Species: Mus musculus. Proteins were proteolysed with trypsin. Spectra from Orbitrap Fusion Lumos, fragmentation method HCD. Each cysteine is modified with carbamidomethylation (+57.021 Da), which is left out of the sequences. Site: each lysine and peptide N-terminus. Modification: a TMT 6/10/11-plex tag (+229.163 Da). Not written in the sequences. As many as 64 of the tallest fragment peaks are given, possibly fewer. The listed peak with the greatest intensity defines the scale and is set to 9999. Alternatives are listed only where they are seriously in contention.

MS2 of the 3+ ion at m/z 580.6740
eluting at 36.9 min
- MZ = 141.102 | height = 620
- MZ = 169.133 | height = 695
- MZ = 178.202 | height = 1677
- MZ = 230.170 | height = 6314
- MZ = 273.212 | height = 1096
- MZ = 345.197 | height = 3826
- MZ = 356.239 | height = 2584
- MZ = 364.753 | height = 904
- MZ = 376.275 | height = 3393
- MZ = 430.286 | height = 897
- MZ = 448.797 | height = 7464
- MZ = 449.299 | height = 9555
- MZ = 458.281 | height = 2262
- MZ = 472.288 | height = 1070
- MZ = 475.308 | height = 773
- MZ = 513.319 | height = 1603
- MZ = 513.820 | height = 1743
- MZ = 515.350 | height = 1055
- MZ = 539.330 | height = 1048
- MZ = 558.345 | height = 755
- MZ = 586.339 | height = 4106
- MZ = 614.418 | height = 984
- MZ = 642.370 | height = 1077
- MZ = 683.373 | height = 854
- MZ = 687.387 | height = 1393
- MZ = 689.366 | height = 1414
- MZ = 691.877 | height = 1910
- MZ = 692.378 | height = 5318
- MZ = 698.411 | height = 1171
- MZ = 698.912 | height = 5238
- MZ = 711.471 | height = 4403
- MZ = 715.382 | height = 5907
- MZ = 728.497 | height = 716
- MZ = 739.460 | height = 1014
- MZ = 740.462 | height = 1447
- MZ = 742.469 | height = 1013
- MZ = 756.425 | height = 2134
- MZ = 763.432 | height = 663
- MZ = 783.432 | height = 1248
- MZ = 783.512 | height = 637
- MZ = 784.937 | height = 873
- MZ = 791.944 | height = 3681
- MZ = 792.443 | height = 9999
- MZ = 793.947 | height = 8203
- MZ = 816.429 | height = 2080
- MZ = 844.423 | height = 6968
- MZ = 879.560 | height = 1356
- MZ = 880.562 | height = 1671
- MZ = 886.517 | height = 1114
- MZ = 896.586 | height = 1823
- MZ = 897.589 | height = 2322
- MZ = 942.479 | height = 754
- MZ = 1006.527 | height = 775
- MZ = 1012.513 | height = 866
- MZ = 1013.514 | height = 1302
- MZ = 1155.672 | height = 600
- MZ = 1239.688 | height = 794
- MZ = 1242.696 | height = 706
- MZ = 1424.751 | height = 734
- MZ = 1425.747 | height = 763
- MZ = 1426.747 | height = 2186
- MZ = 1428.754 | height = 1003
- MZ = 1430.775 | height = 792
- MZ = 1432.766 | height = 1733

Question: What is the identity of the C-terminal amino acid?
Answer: That is lysine (K).

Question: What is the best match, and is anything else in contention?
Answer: DLQEEPAPVRK
Confidence in the match: 99%
Not ruled out: none found

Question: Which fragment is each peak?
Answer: intact tag = 230.170, b1 = 345.197, y4-17^2 = 356.239, y4^2 = 364.753, y1 = 376.275, a2 = 430.286, y6^2 = 448.797, b2 = 458.281, y7^2 = 513.319, y7^2 13C = 513.820, y2-17 = 515.350, a3 = 558.345, b3 = 586.339, y3-17 = 614.418, a4 = 687.387, y10^2 = 698.411, y4-17 = 711.471, b4 = 715.382, y4 = 728.497, a5 = 816.429, b5 = 844.423, y6-17 = 879.560, y6 = 896.586, b7 = 1012.513